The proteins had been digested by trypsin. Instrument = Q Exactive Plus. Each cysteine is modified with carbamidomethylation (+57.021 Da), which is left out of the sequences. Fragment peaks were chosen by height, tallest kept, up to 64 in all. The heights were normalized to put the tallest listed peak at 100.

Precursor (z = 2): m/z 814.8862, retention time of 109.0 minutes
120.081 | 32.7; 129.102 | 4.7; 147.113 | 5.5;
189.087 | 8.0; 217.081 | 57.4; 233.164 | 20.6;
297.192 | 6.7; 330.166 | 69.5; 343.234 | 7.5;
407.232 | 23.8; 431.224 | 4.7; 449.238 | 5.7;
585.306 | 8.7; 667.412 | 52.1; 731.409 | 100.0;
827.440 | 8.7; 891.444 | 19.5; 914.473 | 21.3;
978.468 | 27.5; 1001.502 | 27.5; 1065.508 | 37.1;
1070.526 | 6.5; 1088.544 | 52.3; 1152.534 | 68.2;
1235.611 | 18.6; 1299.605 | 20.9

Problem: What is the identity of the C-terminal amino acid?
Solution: Lysine, K.

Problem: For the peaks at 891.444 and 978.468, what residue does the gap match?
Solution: That is a gap of 87.024, so it matches serine (S) (residue mass 87.032).

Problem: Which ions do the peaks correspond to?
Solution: 147.113 (y1), 407.232 (y3), 731.409 (y7), 891.444 (y8), 978.468 (y9), 1065.508 (y10), 1152.534 (y11), 1299.605 (y12), 217.081 (b2), 330.166 (b3), 129.102 (y1-H2O), 343.234 (y3-CH4SO), 667.412 (y7-CH4SO), 827.440 (y8-CH4SO), 914.473 (y9-CH4SO), 1001.502 (y10-CH4SO), 1088.544 (y11-CH4SO), 1235.611 (y12-CH4SO), 189.087 (a2), 585.306 (internal PGGIM(ox)L), 120.081 (F immonium)

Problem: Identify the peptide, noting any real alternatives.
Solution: TDLFSSSCPGGIM(ox)LK
Reliability: 0.99
Competing matches: none

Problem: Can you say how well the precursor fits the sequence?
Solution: The m/z calculates to 814.8866, so the error is -0.4 ppm.

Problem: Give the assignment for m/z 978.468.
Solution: The ion y9 accounts for m/z 978.468: the last 9 residues (SCPGGIMLK), charge 1+.

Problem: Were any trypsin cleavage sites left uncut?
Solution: None.

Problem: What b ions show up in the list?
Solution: b2 and b3.